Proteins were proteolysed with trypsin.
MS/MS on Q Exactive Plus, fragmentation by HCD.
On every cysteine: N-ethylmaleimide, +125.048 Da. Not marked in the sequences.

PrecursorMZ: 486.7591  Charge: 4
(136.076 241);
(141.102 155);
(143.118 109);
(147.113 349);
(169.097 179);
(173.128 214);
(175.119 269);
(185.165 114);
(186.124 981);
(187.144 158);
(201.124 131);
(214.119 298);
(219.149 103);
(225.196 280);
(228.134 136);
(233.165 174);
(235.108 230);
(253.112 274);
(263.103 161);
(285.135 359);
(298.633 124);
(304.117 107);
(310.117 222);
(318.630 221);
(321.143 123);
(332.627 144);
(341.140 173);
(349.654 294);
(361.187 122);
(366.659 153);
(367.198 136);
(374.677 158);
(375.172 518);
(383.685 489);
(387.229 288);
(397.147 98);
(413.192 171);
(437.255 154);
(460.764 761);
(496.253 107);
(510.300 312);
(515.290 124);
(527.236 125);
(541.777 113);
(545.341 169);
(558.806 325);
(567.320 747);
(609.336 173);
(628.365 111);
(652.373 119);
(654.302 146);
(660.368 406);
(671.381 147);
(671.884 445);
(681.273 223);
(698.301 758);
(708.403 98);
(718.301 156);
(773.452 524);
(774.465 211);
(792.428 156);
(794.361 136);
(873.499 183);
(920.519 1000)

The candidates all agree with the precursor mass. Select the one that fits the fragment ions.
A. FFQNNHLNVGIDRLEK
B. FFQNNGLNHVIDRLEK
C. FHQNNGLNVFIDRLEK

Candidate C, FHQNNGLNVFIDRLEK.

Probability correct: 0.99
Peak labels: 147.113 = y1, 186.124 = internal NV-CO, 214.119 = internal NV, 228.134 = internal LN, 285.135 = b2, 321.143 = b5++, 341.140 = b6-NH3++, 349.654 = b6++, 361.187 = internal NVF, 387.229 = y6++, 413.192 = b3, 460.764 = y7++, 510.300 = y8++, 527.236 = b4, 545.341 = y4, 558.806 = y9-NH3++, 567.320 = y9++, 652.373 = y11++, 660.368 = y5, 681.273 = b6-NH3, 698.301 = b6, 773.452 = y6, 794.361 = b7-NH3, 920.519 = y7